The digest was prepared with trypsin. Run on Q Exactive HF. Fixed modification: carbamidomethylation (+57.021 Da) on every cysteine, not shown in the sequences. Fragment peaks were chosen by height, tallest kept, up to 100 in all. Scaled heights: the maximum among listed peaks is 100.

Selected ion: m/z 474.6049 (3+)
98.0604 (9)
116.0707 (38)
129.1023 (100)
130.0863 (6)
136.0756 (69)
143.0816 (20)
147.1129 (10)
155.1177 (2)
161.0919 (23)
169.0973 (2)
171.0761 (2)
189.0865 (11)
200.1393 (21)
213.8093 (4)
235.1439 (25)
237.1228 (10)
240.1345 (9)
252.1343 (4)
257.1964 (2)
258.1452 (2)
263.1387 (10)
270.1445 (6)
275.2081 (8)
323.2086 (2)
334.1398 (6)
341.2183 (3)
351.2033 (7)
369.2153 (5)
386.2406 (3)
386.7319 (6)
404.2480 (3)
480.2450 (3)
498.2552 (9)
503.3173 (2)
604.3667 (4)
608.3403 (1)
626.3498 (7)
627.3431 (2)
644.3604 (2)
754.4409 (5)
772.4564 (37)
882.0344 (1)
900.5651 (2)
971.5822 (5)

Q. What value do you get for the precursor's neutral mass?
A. Taking the proton mass 1.00728 off the m/z and then multiplying by 3 gives 1420.793 Da.

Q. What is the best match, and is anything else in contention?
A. STYVAKPATVEKK, secure

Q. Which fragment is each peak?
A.
| m/z | ion |
|---|---|
| 129.1023 | y1-H2O |
| 130.0863 | y1-NH3 |
| 136.0756 | imm. Y |
| 147.1129 | y1 |
| 161.0919 | a2 |
| 169.0973 | PA internal |
| 171.0761 | b2-H2O |
| 189.0865 | b2 |
| 200.1393 | AK internal |
| 235.1439 | YV-CO internal |
| 240.1345 | EK-H2O internal |
| 252.1343 | PAT-H2O internal |
| 257.1964 | y2-H2O |
| 258.1452 | EK internal |
| 263.1387 | YV internal |
| 270.1445 | PAT internal |
| 275.2081 | y2 |
| 334.1398 | b3-H2O |
| 369.2153 | PATV internal |
| 386.2406 | y3-H2O |
| 386.7319 | y7^2+ |
| 404.2480 | y3 |
| 498.2552 | PATVE internal |
| 503.3173 | y4 |
| 604.3667 | y5 |
| 626.3498 | PATVEK internal |
| 754.4409 | y7-H2O |
| 772.4564 | y7 |
| 971.5822 | y9 |

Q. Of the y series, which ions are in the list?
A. y1, y2, y3, y4, y5, y7 and y9.

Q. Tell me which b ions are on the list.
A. b2.